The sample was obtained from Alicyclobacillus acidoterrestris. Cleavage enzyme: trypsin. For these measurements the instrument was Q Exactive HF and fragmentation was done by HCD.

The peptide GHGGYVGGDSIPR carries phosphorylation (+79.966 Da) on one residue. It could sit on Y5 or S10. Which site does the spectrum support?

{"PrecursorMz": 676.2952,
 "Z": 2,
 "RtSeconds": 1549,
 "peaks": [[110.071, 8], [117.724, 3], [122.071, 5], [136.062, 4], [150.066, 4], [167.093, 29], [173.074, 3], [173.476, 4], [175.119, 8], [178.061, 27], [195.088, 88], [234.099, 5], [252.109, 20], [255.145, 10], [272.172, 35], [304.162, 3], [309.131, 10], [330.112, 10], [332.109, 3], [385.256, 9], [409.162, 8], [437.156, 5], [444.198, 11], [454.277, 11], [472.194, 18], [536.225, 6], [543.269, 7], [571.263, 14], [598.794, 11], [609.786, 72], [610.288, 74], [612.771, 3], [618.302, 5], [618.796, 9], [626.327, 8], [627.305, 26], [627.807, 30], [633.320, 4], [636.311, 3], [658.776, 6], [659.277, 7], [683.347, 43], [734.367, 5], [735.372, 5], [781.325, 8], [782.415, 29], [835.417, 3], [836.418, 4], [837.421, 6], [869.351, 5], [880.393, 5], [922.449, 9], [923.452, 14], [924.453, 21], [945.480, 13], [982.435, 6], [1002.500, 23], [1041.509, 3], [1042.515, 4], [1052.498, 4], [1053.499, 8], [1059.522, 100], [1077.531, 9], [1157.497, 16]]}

b5 at 472.194, b6 at 571.263 and y7 at 781.325: consistent with S10, not with Y5. It is on S10, making the peptide GHGGYVGGDS[+79.9663]IPR.

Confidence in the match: very strong
Fragment assignments: 175.119 y1 | 272.172 y2 | 385.256 y3 | 781.325 y7 | 880.393 y8 | 1157.497 y11 | 195.088 b2 | 252.109 b3 | 309.131 b4 | 472.194 b5 | 571.263 b6 | 255.145 y2-NH3 | 454.277 y4-H3PO4 | 626.327 y6-H3PO4 | 683.347 y7-H3PO4 | 782.415 y8-H3PO4 | 945.480 y9-H3PO4 | 1002.500 y10-H3PO4 | 1059.522 y11-H3PO4 | 598.794 y12-H3PO4^2 | 234.099 b3-H2O | 869.351 b10-H3PO4 | 982.435 b11-H3PO4 | 167.093 a2 | 444.198 a5 | 543.269 a6 | 627.305 parent-H3PO4^2 | 110.071 H immonium | 627.807 parent-H3PO4^2+i